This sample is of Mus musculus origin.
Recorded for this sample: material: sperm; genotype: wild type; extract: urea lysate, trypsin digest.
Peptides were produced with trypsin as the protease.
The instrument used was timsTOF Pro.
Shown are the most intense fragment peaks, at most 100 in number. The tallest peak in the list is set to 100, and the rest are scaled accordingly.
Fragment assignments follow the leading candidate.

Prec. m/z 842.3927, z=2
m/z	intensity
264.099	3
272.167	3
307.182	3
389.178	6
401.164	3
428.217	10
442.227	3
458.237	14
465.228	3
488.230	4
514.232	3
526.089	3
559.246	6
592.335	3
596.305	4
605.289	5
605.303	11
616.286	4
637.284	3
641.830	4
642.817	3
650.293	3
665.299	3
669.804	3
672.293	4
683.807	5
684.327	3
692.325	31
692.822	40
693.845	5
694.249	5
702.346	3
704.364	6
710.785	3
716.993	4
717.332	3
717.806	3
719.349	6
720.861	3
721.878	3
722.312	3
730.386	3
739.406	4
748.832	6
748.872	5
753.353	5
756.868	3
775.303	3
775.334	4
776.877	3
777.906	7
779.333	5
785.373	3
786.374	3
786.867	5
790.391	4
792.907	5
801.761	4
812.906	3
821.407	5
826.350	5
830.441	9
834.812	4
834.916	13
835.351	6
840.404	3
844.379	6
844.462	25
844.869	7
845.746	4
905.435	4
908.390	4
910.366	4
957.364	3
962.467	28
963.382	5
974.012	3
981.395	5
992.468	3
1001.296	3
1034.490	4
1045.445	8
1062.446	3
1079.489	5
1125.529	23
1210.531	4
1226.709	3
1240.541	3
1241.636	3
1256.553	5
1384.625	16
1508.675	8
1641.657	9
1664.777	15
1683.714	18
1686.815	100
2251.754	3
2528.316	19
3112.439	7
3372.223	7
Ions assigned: 458.24 is y4 | 605.30 is y5 | 704.36 is y6 | 905.44 is y8 | 962.47 is y9 | 1125.53 is y10 | 1256.55 is y11 | 1384.63 is y12 | 692.82 is y12²⁺ | 428.22 is b3 | 559.25 is b4 | 722.31 is b5 | 779.33 is b6 | 1079.49 is b9 | 683.81 is y12-H2O²⁺ | 748.83 is y13-NH3²⁺ | 963.38 is b8-NH3 | 1062.45 is b9-NH3
Best match: [+57.0215]-LEQMYGSNVFPEGR
Chance of being right: 0.50
Other candidates: LE[+57.0215]QMYGSNVFPEGR (0.20)
Too few site-determining ions to place the modification firmly.
Measured neutral mass: 1682.771 Da